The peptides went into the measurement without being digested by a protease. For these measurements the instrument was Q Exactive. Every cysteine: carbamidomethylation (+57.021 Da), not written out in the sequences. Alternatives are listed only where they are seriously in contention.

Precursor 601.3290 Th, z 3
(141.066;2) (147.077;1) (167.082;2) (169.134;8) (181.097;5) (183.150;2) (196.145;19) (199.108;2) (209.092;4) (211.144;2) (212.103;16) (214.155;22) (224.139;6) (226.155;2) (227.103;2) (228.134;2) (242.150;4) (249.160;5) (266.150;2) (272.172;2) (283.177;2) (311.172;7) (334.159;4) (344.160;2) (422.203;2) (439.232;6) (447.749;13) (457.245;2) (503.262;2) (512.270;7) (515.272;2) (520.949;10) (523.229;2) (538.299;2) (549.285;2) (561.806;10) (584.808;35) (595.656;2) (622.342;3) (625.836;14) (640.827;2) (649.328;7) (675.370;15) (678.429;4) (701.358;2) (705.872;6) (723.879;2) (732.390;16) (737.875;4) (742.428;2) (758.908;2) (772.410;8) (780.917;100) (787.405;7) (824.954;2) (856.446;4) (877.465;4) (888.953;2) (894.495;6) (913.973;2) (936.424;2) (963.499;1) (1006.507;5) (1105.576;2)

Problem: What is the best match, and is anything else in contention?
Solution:
#1 QLPNVQVEGPTPNRPR	almost certain

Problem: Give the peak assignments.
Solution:
m/z 780.917: y14^2+
m/z 214.155: a2
m/z 732.390: y13^2+
m/z 212.103: int PN
m/z 675.370: y12^2+
m/z 625.836: y11^2+
m/z 447.749: y8^2+
m/z 561.806: y10^2+
m/z 520.949: y14^3+
m/z 772.410: y14-17^2+
m/z 311.172: int PNV
m/z 512.270: y9^2+
m/z 439.232: y8-17^2+
m/z 894.495: y8
m/z 224.139: b2-18
m/z 181.097: int PT-18
m/z 1006.507: y9-17
m/z 242.150: b2
m/z 877.465: y8-17
m/z 622.342: y5-17
m/z 183.150: int LP-28
m/z 228.134: int VQ
m/z 1105.576: y10-17
m/z 199.108: int PT
m/z 272.172: y2
m/z 723.879: y13-17^2+
m/z 211.144: int LP
m/z 595.656: p-17^3+
m/z 538.299: int PNVQV
m/z 503.262: y9-18^2+